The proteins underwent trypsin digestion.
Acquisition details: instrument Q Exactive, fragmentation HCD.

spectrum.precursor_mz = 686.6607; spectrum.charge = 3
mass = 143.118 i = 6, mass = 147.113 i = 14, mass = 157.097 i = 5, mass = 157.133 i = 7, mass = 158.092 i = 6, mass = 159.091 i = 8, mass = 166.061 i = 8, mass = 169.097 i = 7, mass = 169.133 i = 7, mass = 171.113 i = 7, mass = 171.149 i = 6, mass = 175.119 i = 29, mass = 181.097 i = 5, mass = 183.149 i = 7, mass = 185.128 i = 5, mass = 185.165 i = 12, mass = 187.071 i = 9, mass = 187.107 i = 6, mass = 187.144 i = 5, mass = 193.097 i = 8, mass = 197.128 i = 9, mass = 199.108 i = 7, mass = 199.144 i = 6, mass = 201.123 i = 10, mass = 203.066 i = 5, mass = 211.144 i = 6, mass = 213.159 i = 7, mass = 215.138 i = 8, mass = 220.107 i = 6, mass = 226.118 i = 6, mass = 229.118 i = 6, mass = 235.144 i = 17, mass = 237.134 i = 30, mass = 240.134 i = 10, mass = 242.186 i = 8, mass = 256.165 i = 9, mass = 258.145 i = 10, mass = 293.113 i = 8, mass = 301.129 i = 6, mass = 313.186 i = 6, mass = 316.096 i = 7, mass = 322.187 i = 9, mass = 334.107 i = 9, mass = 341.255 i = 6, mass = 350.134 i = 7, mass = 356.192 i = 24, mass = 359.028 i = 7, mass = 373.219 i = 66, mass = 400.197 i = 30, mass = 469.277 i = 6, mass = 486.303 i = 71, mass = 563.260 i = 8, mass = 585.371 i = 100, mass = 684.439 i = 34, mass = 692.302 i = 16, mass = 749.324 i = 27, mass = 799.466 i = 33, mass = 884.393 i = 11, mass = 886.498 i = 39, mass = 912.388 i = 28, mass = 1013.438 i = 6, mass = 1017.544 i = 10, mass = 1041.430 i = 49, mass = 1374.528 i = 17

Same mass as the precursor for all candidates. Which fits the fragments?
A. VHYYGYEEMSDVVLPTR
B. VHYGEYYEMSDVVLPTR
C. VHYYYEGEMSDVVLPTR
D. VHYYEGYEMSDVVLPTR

VHYYEGYEMSDVVLPTR, option D. Matched fragment ions of the b and y series: 14 for A, 14 for B, 14 for C and 16 for D.

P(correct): 0.99
Ion assignments:
m/z 585.37: y5
m/z 486.30: y4
m/z 373.22: y3
m/z 1041.43: b8
m/z 886.50: y8
m/z 684.44: y6
m/z 799.47: y7
m/z 400.20: b3
m/z 237.13: b2
m/z 175.12: y1
m/z 912.39: b7
m/z 749.32: b6
m/z 356.19: y3-17
m/z 235.14: y4-17(2+)
m/z 1374.53: b11
m/z 692.30: b5
m/z 185.17: internal-VL-28
m/z 884.39: a7
m/z 1017.54: y9
m/z 334.11: internal-MSD
m/z 187.07: internal-EG
m/z 563.26: b4
m/z 293.11: internal-YE
m/z 171.11: internal-PT-28
m/z 213.16: internal-VL
m/z 350.13: internal-YEG
m/z 183.15: internal-LP-28
m/z 316.10: internal-MSD-18
m/z 199.11: internal-PT
m/z 158.09: y1-17
m/z 301.13: internal-HY
m/z 469.28: y4-17
m/z 171.15: internal-VV-28
m/z 1013.44: a8
m/z 199.14: internal-VV
m/z 211.14: internal-LP
m/z 181.10: internal-PT-18
m/z 203.07: internal-SD